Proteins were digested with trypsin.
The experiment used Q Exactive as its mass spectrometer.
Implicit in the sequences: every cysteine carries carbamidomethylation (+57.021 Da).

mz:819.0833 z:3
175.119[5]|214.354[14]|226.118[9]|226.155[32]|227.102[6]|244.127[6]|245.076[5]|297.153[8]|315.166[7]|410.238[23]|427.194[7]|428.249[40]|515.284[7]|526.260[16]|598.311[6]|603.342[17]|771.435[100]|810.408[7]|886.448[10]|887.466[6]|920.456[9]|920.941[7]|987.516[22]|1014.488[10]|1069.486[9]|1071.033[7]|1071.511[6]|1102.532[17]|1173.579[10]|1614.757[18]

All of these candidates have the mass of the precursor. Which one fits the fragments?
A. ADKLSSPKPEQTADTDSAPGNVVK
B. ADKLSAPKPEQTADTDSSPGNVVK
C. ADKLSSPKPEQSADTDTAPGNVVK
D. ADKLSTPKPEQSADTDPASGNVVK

Selected: D, ADKLSTPKPEQSADTDPASGNVVK.

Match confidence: 0.99
Assigned peaks: y8 at 771.435 | b4 at 428.249 | PK internal at 226.155 | b4-H2O at 410.238 | y10 at 987.516 | y16 at 1614.757 | y11 at 1102.532 | y6 at 603.342 | PASGNV internal at 526.260 | y12 at 1173.579 | y9 at 886.448 | y20++ at 1014.488 | y18++ at 920.456 | b3-H2O at 297.153 | b3 at 315.166 | y21++ at 1071.033 | b5 at 515.284 | PASGN internal at 427.194 | b11++ at 598.311 | PE internal at 227.102 | DK internal at 244.127